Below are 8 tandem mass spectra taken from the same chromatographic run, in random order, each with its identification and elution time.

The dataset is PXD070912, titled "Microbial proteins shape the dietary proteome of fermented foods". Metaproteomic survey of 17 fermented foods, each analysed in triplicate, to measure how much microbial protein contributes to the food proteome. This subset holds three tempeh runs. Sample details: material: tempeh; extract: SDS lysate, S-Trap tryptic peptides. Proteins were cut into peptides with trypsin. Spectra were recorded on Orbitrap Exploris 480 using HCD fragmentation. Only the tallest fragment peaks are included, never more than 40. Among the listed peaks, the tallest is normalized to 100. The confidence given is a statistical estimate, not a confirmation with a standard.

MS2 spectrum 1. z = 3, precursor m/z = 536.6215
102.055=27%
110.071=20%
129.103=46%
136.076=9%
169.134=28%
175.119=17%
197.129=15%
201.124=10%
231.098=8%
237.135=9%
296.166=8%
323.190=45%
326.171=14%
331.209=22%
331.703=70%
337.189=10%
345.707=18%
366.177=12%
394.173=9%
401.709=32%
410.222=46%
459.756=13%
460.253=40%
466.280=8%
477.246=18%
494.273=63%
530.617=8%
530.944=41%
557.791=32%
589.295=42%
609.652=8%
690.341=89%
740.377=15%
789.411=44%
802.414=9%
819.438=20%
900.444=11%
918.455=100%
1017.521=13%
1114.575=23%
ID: KEVHPVEVTEEGVR - secure
Interpreted peaks: 102.055 [imm(E)]; 110.071 [imm(H)]; 169.134 [internal PV-CO]; 175.119 [y1]; 197.129 [internal PV]; 201.124 [internal VT]; 231.098 [internal TE]; 237.135 [internal VH]; 296.166 [b5 2+]; 326.171 [internal PVE]; 331.209 [y3]; 337.189 [b6-NH3 2+]; 366.177 [internal EVH]; 401.709 [b7-NH3 2+]; 410.222 [b7 2+]; 459.756 [b8 2+]; 460.253 [y4]; 466.280 [a4]; 477.246 [b4-NH3]; 494.273 [b4]; 530.617 [precursor-H2O 3+]; 530.944 [precursor-NH3 3+]; 557.791 [y10 2+]; 589.295 [y5]; 690.341 [y6]; 740.377 [y13 2+]; 789.411 [y7]; 802.414 [b7-NH3]; 819.438 [b7]; 900.444 [y8-H2O]; 918.455 [y8]; 1017.521 [y9]; 1114.575 [y10]
RT: 39.7 min

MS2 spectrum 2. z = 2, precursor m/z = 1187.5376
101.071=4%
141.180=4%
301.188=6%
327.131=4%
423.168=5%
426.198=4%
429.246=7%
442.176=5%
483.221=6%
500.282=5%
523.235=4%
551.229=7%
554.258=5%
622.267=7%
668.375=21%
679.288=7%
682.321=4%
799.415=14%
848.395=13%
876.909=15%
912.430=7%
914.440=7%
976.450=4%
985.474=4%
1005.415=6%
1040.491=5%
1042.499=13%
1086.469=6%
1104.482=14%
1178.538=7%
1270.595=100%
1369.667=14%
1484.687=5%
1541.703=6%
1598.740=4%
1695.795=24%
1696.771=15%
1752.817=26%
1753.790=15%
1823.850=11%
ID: MYQGAAGPGGDVPMGADMPAAGAGPK - secure
Interpreted peaks: 101.071 [imm(Q)]; 301.188 [y3]; 327.131 [internal PGGD]; 423.168 [b3]; 426.198 [internal PGGDV]; 429.246 [y5]; 500.282 [y6]; 523.235 [a5]; 551.229 [b5]; 622.267 [b6]; 668.375 [y8]; 679.288 [b7]; 799.415 [y9]; 848.395 [y19 2+]; 876.909 [y20 2+]; 912.430 [y21 2+]; 914.440 [y10]; 976.450 [y23 2+]; 985.474 [y11]; 1005.415 [b11]; 1040.491 [y24 2+]; 1042.499 [y12]; 1086.469 [b12-H2O]; 1104.482 [b12]; 1178.538 [precursor-H2O 2+]; 1270.595 [y14]; 1369.667 [y15]; 1484.687 [y16]; 1541.703 [y17]; 1598.740 [y18]; 1695.795 [y19]; 1752.817 [y20]; 1823.850 [y21]
RT: 70.2 min

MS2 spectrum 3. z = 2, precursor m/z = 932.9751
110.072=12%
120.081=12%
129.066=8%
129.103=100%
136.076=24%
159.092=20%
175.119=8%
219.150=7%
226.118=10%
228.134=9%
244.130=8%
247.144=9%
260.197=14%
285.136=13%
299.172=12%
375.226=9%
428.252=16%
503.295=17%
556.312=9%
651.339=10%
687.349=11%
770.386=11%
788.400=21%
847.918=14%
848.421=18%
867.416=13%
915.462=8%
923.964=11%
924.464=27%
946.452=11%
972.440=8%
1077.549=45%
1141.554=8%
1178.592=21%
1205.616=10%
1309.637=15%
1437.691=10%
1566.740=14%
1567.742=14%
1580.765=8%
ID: GLKEQMTPLSEFEDKL - secure
Interpreted peaks: 120.081 [imm(F)]; 244.130 [internal DK]; 260.197 [y2]; 375.226 [y3]; 428.252 [b4]; 556.312 [b5]; 651.339 [y5]; 687.349 [b6]; 770.386 [b7-H2O]; 788.400 [b7]; 847.918 [y14 2+]; 848.421 [y14 2+ M+1]; 867.416 [y7]; 923.964 [precursor-H2O 2+]; 924.464 [precursor-NH3 2+]; 1077.549 [y9]; 1178.592 [y10]; 1309.637 [y11]; 1437.691 [y12]; 1566.740 [y13]; 1567.742 [y13 M+1]
RT: 81.0 min

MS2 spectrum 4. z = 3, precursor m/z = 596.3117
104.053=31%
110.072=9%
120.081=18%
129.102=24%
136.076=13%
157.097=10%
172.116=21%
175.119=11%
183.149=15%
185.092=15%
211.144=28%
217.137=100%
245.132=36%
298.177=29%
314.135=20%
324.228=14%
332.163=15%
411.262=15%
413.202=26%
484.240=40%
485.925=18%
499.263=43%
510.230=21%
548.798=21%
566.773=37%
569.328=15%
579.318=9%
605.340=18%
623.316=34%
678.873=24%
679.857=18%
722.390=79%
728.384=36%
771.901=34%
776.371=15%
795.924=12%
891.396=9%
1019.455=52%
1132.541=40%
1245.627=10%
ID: MLSPLILGADHYETAR - secure
Interpreted peaks: 104.053 [imm(M)]; 110.072 [imm(H)]; 136.076 [imm(Y)]; 157.097 [internal SP-CO]; 175.119 [y1]; 183.149 [internal PL-CO]; 185.092 [internal SP]; 211.144 [internal PL]; 217.137 [a2]; 245.132 [b2]; 298.177 [internal LSP]; 324.228 [internal PLI]; 332.163 [b3]; 411.262 [internal LSPL]; 485.925 [y13 3+]; 510.230 [y9 2+]; 566.773 [y10 2+]; 623.316 [y11 2+]; 679.857 [y12 2+]; 728.384 [y13 2+]; 771.901 [y14 2+]; 776.371 [y6]; 891.396 [y7]; 1019.455 [y9]; 1132.541 [y10]; 1245.627 [y11]
RT: 74.9 min

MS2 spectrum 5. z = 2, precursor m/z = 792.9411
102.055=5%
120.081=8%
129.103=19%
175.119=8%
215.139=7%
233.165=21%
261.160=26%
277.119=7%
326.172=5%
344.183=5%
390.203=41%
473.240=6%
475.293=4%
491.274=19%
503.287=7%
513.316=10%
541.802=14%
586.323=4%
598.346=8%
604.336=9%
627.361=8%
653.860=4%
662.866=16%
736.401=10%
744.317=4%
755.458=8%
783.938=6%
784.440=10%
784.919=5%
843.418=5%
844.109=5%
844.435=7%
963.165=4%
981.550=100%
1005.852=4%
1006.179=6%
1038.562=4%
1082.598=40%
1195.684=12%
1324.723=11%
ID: LFEITPEKNPQLR - secure
Interpreted peaks: 102.055 [imm(E)]; 120.081 [imm(F)]; 175.119 [y1]; 215.139 [internal IT]; 233.165 [a2]; 261.160 [b2]; 277.119 [internal FE]; 326.172 [internal EIT-H2O]; 344.183 [internal EIT]; 390.203 [b3]; 475.293 [a4]; 491.274 [y8 2+]; 503.287 [b4]; 513.316 [y4]; 541.802 [y9 2+]; 586.323 [b5-H2O]; 598.346 [y10 2+]; 604.336 [b5]; 627.361 [y5]; 653.860 [y11-H2O 2+]; 662.866 [y11 2+]; 736.401 [y12 2+]; 755.458 [y6]; 783.938 [precursor-H2O 2+]; 784.440 [precursor-H2O 2+ M+1]; 981.550 [y8]; 1082.598 [y9]; 1195.684 [y10]; 1324.723 [y11]
RT: 60.9 min

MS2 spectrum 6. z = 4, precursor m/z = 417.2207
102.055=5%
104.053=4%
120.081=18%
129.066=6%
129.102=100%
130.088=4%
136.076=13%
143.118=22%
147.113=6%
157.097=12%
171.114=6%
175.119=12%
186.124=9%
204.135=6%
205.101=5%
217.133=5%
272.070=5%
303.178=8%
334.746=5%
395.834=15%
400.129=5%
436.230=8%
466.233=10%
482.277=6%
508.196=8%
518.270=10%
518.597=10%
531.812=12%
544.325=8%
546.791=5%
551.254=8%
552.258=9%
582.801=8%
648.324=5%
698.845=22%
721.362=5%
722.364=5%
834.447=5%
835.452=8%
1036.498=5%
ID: LGVTMKSEEKDLMGK - secure
Interpreted peaks: 102.055 [imm(E)]; 104.053 [imm(M)]; 129.102 [y1-H2O]; 130.088 [y1-NH3]; 143.118 [a2]; 147.113 [y1]; 171.114 [b2]; 186.124 [y2-H2O]; 204.135 [y2]; 466.233 [y12 3+]; 582.801 [y10 2+]; 648.324 [y11 2+]; 698.845 [y12 2+]; 1036.498 [y9]
RT: 48.3 min

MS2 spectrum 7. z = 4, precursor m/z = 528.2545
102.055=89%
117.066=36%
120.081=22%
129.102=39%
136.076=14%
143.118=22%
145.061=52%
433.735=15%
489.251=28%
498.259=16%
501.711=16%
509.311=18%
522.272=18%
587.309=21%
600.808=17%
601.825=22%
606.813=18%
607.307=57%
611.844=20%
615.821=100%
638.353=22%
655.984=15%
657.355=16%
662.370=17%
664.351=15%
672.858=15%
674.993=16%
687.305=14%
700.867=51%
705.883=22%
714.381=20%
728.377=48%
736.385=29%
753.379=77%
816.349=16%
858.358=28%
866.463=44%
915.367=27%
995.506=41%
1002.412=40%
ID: SGGERAEEEGIEIDESKFK - secure
Interpreted peaks: 102.055 [imm(E)]; 117.066 [a2]; 120.081 [imm(F)]; 129.102 [y1-H2O]; 145.061 [b2]; 433.735 [y7 2+]; 489.251 [y8-H2O 2+]; 498.259 [y8 2+]; 501.711 [b10 2+]; 509.311 [y4]; 638.353 [y5]; 655.984 [y17 3+]; 674.993 [y18 3+]; 687.305 [b7]; 753.379 [y6]; 816.349 [b8]; 866.463 [y7]; 995.506 [y8]; 1002.412 [b10]
RT: 49.5 min

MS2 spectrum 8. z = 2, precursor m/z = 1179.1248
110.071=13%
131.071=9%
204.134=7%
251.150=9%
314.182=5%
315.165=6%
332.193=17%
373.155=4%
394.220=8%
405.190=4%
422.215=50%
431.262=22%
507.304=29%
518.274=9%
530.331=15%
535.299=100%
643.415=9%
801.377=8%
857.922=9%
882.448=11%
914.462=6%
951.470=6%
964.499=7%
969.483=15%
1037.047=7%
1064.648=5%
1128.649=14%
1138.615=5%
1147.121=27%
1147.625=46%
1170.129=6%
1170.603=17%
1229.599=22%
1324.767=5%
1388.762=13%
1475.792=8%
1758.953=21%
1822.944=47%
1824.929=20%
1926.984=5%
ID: NGLHLPSYSPYPQM(ox)IIVVQGK - secure
Interpreted peaks: 110.071 [imm(H)]; 204.134 [y2]; 251.150 [internal LH]; 314.182 [y3-H2O]; 315.165 [y3-NH3]; 332.193 [y3]; 373.155 [internal PQM(ox)]; 394.220 [a4]; 405.190 [b4-NH3]; 422.215 [b4]; 431.262 [y4]; 507.304 [a5]; 518.274 [b5-NH3]; 530.331 [y5]; 535.299 [b5]; 643.415 [y6]; 801.377 [b14 2+]; 857.922 [b15 2+]; 882.448 [b8]; 914.462 [b16 2+]; 951.470 [b9-H2O]; 969.483 [b9]; 1037.047 [y18 2+]; 1064.648 [y10-CH4SO]; 1128.649 [y10]; 1147.121 [precursor-CH4SO 2+]; 1147.625 [precursor-CH4SO 2+ M+1]; 1170.603 [precursor-NH3 2+]; 1229.599 [b11]; 1324.767 [y12-CH4SO]; 1388.762 [y12]; 1475.792 [y13]; 1758.953 [y16-CH4SO]; 1822.944 [y16]; 1926.984 [b17]
RT: 81.3 min